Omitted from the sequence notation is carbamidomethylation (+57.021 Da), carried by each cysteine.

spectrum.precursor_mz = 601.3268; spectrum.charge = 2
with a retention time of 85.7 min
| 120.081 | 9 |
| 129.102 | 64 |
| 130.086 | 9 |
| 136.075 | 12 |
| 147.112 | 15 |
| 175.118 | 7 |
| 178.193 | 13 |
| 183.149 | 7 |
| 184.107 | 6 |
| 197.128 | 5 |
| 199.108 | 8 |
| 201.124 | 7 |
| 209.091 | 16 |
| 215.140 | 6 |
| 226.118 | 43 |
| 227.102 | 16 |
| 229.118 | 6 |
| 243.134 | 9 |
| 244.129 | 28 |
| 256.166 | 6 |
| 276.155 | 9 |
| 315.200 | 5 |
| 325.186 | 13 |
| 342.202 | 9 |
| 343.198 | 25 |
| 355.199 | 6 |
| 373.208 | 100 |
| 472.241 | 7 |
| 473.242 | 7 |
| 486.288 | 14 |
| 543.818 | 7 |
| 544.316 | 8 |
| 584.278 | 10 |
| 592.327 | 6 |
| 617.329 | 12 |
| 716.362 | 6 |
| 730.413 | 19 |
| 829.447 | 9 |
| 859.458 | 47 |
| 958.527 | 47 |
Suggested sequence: DKVELMLPEK
Posterior probability: 0.99
PTMs: none
Chemical formula: C53H92N12O17S
Calculated mass: 1200.6424 Da
Explained intensity: 85%
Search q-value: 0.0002
Protein match: Mitochondrial pyruvate carrier 2 (MPC2, O95563)
Protein's organism: Homo sapiens
Precursor neutral mass: 1200.639 Da
Order not fixed by the main ion series: none
Marked peaks:
147.112: y1 +K
276.155: y2 +E
373.208: y3 +P
486.288: y4 +L
617.329: y5 +M
730.413: y6 +L
859.458: y7 +E
958.527: y8 +V
543.818: y9 2+ +K
244.129: b2 +DK
343.198: b3 +V
472.241: b4 +E
716.362: b6 +LM
829.447: b7 +L
129.102: y1-H2O
130.086: y1-NH3
355.199: y3-H2O
226.118: b2-H2O
227.102: b2-NH3
325.186: b3-H2O
315.200: a3
592.327: p-H2O 2+
201.124: VE-CO internal
215.140: EL-CO internal
229.118: VE internal
243.134: EL internal
342.202: VEL internal
473.242: VELM internal
544.316: y9 2+ M+1

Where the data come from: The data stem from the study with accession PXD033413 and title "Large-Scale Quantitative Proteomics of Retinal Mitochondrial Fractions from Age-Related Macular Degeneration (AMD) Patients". The sample analysed here came from Homo sapiens. The sample: material: retinal pigment epithelium, organelle-enriched fraction; clinical group: early AMD (Minnesota Grading System stage 2). The proteins underwent trypsin digestion. The measurements were made on Orbitrap Fusion Lumos.